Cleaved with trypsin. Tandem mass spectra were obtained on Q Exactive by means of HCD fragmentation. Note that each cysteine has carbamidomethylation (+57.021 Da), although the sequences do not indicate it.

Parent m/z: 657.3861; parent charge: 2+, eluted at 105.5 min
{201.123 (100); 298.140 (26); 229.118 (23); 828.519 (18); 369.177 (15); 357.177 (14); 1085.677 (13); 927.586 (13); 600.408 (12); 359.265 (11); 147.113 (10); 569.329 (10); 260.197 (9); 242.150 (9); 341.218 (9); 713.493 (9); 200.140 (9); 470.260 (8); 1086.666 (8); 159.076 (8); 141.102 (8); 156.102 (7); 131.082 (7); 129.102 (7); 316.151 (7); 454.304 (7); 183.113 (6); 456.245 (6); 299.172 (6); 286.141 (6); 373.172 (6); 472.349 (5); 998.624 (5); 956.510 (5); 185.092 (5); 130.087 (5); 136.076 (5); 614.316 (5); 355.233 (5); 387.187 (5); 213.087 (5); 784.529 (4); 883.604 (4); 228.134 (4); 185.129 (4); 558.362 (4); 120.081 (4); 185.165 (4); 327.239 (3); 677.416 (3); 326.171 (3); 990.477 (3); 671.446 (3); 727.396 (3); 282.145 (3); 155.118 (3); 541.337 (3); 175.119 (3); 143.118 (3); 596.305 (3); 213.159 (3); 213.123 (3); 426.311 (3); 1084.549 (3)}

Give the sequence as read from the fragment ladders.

The precursor ion (m/z 657.3861, charge 2+) has a neutral mass of 1312.758 Da.

y series, read from the C-terminus, starting from water plus a proton (19.018):
y1 147.113: +128.095 = K
y2 260.197: +113.084 = L/I
y3 359.265: +99.068 = V
y4 472.349: +113.084 = L/I
y ion 600.408: +128.059 = possibly Q, or A + G (order not shown)
y ion 713.493: +113.085 = L/I
y ion 828.519: +115.026 = D
y ion 927.586: +99.067 = V
y ion 998.624: +71.038 = A
Spacing between the final y ion and MH+: 315.14 = possibly E + W (order not shown)

b ladder, read from the N-terminal end, beginning with a proton (1.007):
b2 229.118: +228.111 = possibly D + L/I, or E + V, or M + P (order not shown)
b3 316.151: +87.033 = S
b4 387.187: +71.036 = A

From these steps alone: [228.111]SAVDL[128.059]LVLK. Read L as L or I.

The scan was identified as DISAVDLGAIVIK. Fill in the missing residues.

228.111 Da is DI, whose residues add up to 228.111.
128.059 Da is GA, whose residues add up to 128.059.
The whole peptide comes to 1312.760 Da, against 1312.758 measured.

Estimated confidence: secure, 99%
Ions assigned: 129.10: y1-H2O+; 130.09: y1-NH3+; 131.08: internal-SA-CO; 147.11: y1+; 159.08: internal-SA; 185.13: internal-AI; 185.17: internal-IV-CO; 201.12: a2+; 213.16: internal-IV; 229.12: b2+; 242.15: internal-LGA; 260.20: y2+; 286.14: internal-AVD; 298.14: b3-H2O+; 316.15: b3+; 341.22: internal-GAIV; 355.23: internal-LGAI; 357.18: internal-DLGA; 359.27: y3+; 369.18: b4-H2O+; 373.17: internal-SAVD; 387.19: b4+; 472.35: y4+; 600.41: y6+; 713.49: y7+; 828.52: y8+; 927.59: y9+; 998.62: y10+